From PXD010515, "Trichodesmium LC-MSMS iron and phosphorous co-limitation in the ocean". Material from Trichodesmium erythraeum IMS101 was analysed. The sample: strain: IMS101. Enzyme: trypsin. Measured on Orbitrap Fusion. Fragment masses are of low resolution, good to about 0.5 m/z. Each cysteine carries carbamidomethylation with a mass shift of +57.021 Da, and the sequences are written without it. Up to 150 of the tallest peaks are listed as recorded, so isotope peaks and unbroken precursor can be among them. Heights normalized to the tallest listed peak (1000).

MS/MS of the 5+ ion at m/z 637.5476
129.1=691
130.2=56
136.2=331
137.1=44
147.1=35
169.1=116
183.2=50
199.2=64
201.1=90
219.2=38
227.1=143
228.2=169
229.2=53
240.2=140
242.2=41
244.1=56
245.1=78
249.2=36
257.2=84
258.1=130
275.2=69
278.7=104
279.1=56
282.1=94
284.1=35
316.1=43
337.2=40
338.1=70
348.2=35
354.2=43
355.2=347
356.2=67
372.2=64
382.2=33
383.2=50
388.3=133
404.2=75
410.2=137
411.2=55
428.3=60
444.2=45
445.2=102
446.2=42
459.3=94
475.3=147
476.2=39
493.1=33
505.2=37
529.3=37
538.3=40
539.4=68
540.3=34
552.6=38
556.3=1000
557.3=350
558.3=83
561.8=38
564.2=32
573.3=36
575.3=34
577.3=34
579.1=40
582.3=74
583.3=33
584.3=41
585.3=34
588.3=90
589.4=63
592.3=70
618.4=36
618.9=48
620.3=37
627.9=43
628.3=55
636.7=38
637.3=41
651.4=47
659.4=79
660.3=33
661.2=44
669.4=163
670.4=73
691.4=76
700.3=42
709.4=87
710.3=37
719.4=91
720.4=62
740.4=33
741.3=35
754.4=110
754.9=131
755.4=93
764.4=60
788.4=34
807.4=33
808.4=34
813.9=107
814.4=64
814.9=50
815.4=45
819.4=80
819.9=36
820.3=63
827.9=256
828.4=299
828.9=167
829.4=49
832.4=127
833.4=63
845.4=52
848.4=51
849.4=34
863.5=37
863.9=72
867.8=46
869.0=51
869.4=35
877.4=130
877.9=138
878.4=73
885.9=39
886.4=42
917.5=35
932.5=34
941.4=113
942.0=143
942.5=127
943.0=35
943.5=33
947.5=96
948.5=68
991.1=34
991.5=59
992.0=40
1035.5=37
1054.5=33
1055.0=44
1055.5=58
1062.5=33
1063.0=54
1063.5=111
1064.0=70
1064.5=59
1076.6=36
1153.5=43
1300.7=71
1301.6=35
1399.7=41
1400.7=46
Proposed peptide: VKPEKPPAVESKPFAEFVQQDYLPALQK, near certain
Elemental formula: C149H231N35O42
Mass error: +0.0 ppm
Matched intensity: 33%
From protein: DUF2996 domain-containing protein (Tery_1808, Q114K9)
Protein's organism: Trichodesmium erythraeum
Precursor neutral mass: 3182.702 Da
Annotated peaks: y1 at 147.1, y2 at 275.2, y3 at 388.3, y4 at 459.3, y5 at 556.3, y5^2 at 278.7, y6 at 669.4, y7 at 832.4, y8 at 947.5, b2 at 228.2, b5 at 582.3, b17^2 at 942.0, b18^2 at 991.1, y1-H2O at 129.1, y2-H2O at 257.2, y2-NH3 at 258.1, immonium Y at 136.2, y5 iso1 at 557.3, b5 iso1 at 583.3, y6 iso1 at 670.4, y7 iso1 at 833.4, y8 iso1 at 948.5